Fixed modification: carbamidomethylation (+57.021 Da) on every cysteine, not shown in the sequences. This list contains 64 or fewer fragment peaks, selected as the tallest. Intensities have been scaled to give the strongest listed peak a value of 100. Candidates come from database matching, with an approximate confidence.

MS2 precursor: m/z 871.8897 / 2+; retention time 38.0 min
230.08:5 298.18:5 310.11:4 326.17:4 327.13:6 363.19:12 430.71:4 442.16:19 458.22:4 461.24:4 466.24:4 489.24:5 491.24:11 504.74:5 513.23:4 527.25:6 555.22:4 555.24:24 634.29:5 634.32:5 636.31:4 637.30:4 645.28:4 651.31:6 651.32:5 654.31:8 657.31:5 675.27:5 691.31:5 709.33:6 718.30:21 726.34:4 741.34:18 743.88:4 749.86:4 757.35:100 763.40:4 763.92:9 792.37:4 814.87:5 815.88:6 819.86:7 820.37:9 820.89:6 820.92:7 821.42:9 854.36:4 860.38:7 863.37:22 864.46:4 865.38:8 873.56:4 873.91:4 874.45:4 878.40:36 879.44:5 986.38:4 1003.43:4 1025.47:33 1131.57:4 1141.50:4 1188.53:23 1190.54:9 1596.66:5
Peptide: NDPDIYFHSYQSEK - high
Modifications: none
Formula: C78H107N19O27
Monoisotopic mass: 1741.7584 Da
Mass error: +3.7 ppm
Order not shown by the fragments: S12-E13
Annotated peaks: 363.19 y3 | 491.24 y4 | 654.31 y5 | 741.34 y6 | 878.40 y7 | 1025.47 y8 | 1188.53 y9 | 651.32 y10++ | 757.35 y12++ | 814.87 y13++ | 230.08 b2 | 327.13 b3 | 442.16 b4 | 555.24 b5 | 718.30 b6 | 865.38 b7 | 1596.66 b13 | 860.38 y7-H2O | 310.11 b3-NH3 | 527.25 a5 | 863.37 precursor-NH3++ | 326.17 int PDI | 489.24 int PDIY

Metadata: Organism of origin: Adineta vaga. Sample details: material: whole animal soluble protein extract. Cleavage enzyme: trypsin. The mass spectrometer was timsTOF Pro.